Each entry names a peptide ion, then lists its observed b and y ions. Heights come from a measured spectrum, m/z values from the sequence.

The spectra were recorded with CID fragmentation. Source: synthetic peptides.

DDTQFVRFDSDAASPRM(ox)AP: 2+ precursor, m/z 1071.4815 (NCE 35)
  1808.820 -- 1 = b16
  1652.719 -- 1 = b15
  1555.666 -- 4 = b14
  1468.634 -- 2 = b13
  1436.659 -- 1 = y13
  1397.597 -- 1 = b12
  1326.560 -- 41 = b11
  1280.558 -- 2 = y12
  1211.533 -- 4 = b10
  1133.489 -- 1 = y11
  1124.501 -- 35 = b9
  1018.462 -- 38 = y10
  1013.968 -- 48 = y18^2
  1013.950 -- 48 = b18^2
  1009.474 -- 7 = b8
  956.455 -- 100 = y17^2
  931.430 -- 3 = y9
  905.931 -- 8 = y16^2
  904.914 -- 5 = b16^2
  862.405 -- 2 = b7
  841.901 -- 1 = y15^2
  816.403 -- 38 = y8
  745.366 -- 1 = y7
  706.304 -- 1 = b6
  699.302 -- 1 = b12^2
  674.329 -- 2 = y6
  607.236 -- 1 = b5
  587.297 -- 2 = y5
  567.248 -- 1 = y11^2
  562.754 -- 1 = b9^2
  490.244 -- 1 = y4
  460.167 -- 1 = b4
  332.109 -- 1 = b3

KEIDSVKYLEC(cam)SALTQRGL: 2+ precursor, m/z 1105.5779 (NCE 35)
  1953.011 -- 1 = y17
  1865.931 -- 2 = b16
  1839.927 -- 5 = y16
  1737.873 -- 4 = b15
  1724.900 -- 40 = y15
  1637.868 -- 17 = y14
  1636.825 -- 15 = b14
  1538.800 -- 61 = y13
  1523.741 -- 9 = b13
  1452.704 -- 5 = b12
  1410.705 -- 100 = y12
  1365.672 -- 9 = b11
  1247.641 -- 68 = y11
  1205.641 -- 26 = b10
  1134.557 -- 48 = y10
  1076.599 -- 26 = b9
  1041.530 -- 34 = y18^2
  1040.031 -- 23 = b18^2
  1011.520 -- 20 = b17^2
  1005.515 -- 60 = y9
  977.009 -- 38 = y17^2
  963.515 -- 15 = b8
  933.469 -- 1 = b16^2
  920.467 -- 10 = y16^2
  869.440 -- 1 = b15^2
  862.954 -- 14 = y15^2
  845.484 -- 22 = y8
  819.438 -- 3 = y14^2
  800.451 -- 17 = b7
  769.903 -- 4 = y13^2
  762.374 -- 1 = b13^2
  758.452 -- 12 = y7
  687.415 -- 12 = y6
  683.340 -- 1 = b11^2
  672.356 -- 21 = b6
  624.324 -- 1 = y11^2
  603.324 -- 1 = b10^2
  574.331 -- 19 = y5
  573.288 -- 3 = b5
  503.261 -- 1 = y9^2
  486.256 -- 15 = b4
  473.283 -- 6 = y4
  371.229 -- 2 = b3
  345.224 -- 2 = y3

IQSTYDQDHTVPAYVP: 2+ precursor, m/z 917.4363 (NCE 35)
  1718.802 -- 1 = b15
  1619.734 -- 3 = b14
  1592.723 -- 1 = y14
  1505.691 -- 1 = y13
  1456.670 -- 2 = b13
  1404.643 -- 1 = y12
  1385.633 -- 1 = b12
  1288.580 -- 15 = b11
  1241.580 -- 1 = y11
  1189.512 -- 1 = b10
  1126.553 -- 1 = y10
  1088.464 -- 1 = b9
  998.494 -- 1 = y9
  951.405 -- 1 = b8
  883.467 -- 1 = y8
  860.894 -- 4 = y15^2
  859.905 -- 100 = b15^2
  810.370 -- 24 = b14^2
  796.865 -- 1 = y14^2
  746.408 -- 1 = y7
  728.839 -- 1 = b13^2
  708.320 -- 1 = b6
  702.825 -- 1 = y12^2
  693.320 -- 1 = b12^2
  645.361 -- 1 = y6
  595.260 -- 1 = b10^2
  593.293 -- 1 = b5
  546.292 -- 6 = y5
  499.751 -- 1 = y9^2
  449.239 -- 1 = y4
  442.237 -- 1 = y8^2
  430.230 -- 1 = b4
  329.182 -- 1 = b3

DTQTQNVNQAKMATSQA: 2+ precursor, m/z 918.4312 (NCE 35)
  1619.781 -- 7 = y15
  1618.749 -- 19 = b15
  1531.717 -- 34 = b14
  1491.722 -- 6 = y14
  1430.669 -- 63 = b13
  1390.674 -- 4 = y13
  1359.632 -- 22 = b12
  1262.616 -- 16 = y12
  1228.592 -- 22 = b11
  1148.573 -- 6 = y11
  1100.497 -- 27 = b10
  1049.504 -- 47 = y10
  1029.460 -- 12 = b9
  935.461 -- 9 = y9
  901.401 -- 48 = b8
  873.907 -- 100 = b16^2
  860.918 -- 23 = y16^2
  809.878 -- 44 = b15^2
  807.403 -- 30 = y8
  787.358 -- 33 = b7
  766.362 -- 36 = b14^2
  746.365 -- 13 = y14^2
  736.366 -- 39 = y7
  715.838 -- 20 = b13^2
  695.841 -- 1 = y13^2
  688.290 -- 9 = b6
  680.320 -- 6 = b12^2
  608.271 -- 12 = y6
  574.247 -- 9 = b5
  525.256 -- 2 = y10^2
  477.230 -- 4 = y5
  468.234 -- 3 = y9^2
  446.188 -- 9 = b4
  406.193 -- 13 = y4
  404.205 -- 1 = y8^2
  345.140 -- 2 = b3
  305.146 -- 7 = y3

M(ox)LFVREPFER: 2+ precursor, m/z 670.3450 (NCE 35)
  1192.647 -- 1 = y9
  1165.571 -- 28 = b9
  1079.563 -- 1 = y8
  1036.528 -- 4 = b8
  932.495 -- 1 = y7
  889.460 -- 1 = b7
  833.426 -- 2 = y6
  792.407 -- 49 = b6
  677.325 -- 11 = y5
  663.365 -- 6 = b5
  596.827 -- 5 = y9^2
  583.289 -- 3 = b9^2
  548.283 -- 100 = y4
  540.285 -- 4 = y8^2
  518.768 -- 1 = b8^2
  507.264 -- 2 = b4
  466.751 -- 3 = y7^2
  451.230 -- 2 = y3
  445.234 -- 1 = b7^2
  417.217 -- 2 = y6^2
  408.195 -- 8 = b3
  396.707 -- 1 = b6^2
  339.166 -- 1 = y5^2
  332.186 -- 1 = b5^2
  304.162 -- 2 = y2
  261.127 -- 6 = b2

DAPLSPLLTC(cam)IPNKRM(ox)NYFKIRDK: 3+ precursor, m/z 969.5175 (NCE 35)
  1937.994 -- 1 = b17
  1823.951 -- 1 = b16
  1520.814 -- 1 = b14
  1392.719 -- 1 = b13
  1386.731 -- 1 = y10
  1380.720 -- 2 = b23^2
  1360.741 -- 6 = y22^2
  1323.206 -- 2 = b22^2
  1312.214 -- 8 = y21^2
  1278.676 -- 1 = b12
  1255.672 -- 34 = y20^2
  1230.630 -- 1 = y9
  1212.156 -- 100 = y19^2
  1188.614 -- 1 = b20^2
  1181.623 -- 12 = b11
  1163.630 -- 5 = y18^2
  1124.566 -- 1 = b19^2
  1107.088 -- 10 = y17^2
  1083.595 -- 1 = y8
  1068.539 -- 1 = b10
  1051.032 -- 18 = b18^2
  1050.546 -- 18 = y16^2
  1000.022 -- 6 = y15^2
  920.007 -- 1 = y14^2
  863.464 -- 7 = y13^2
  814.938 -- 1 = y12^2
  807.461 -- 2 = b8
  806.488 -- 2 = y6
  694.377 -- 2 = b7
  659.420 -- 1 = y5
  581.293 -- 1 = b6
  542.301 -- 1 = y8^2
  531.325 -- 1 = y4
  485.279 -- 1 = y7^2
  484.240 -- 5 = b5
  418.241 -- 1 = y3
  397.208 -- 1 = b4
  330.214 -- 1 = y5^2
  284.124 -- 1 = b3